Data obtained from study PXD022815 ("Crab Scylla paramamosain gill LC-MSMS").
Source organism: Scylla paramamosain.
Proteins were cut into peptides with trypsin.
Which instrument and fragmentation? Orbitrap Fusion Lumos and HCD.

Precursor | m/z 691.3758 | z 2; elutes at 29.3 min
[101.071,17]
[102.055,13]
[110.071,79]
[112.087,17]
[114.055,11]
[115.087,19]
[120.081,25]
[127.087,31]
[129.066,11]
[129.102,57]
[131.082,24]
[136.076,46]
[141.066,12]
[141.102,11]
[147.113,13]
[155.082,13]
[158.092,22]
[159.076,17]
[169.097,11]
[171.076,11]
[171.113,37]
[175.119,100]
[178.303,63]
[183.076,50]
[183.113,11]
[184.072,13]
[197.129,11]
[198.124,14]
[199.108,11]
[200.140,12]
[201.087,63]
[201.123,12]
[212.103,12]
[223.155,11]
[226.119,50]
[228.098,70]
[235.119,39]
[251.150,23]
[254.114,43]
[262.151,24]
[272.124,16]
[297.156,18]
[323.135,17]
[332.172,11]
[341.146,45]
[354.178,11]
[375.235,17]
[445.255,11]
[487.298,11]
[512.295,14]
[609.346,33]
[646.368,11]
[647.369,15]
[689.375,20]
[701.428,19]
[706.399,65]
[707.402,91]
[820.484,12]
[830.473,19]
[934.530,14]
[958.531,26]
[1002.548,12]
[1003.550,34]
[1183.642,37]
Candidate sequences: {"TPPQQETLAQLR": "99%"}
PTMs: none | Mass error: +0.7 ppm | Bonds covered: 6 of 11 | Species: Scylla paramamosain | Observed mass: 1380.737 Da | Order not fixed by the main ion series: T1-P2, P3-Q4, T7-L8, A9-L11
What each peak is:
- 101.071: Imm-Q
- 102.055: Imm-E
- 112.087: Imm-R-NH3
- 158.092: y1-NH3
- 171.113: a2
- 175.119: y1
- 199.108: b2
- 487.298: y4
- 701.428: y6
- 830.473: y7
- 958.531: y8
- 1183.642: y10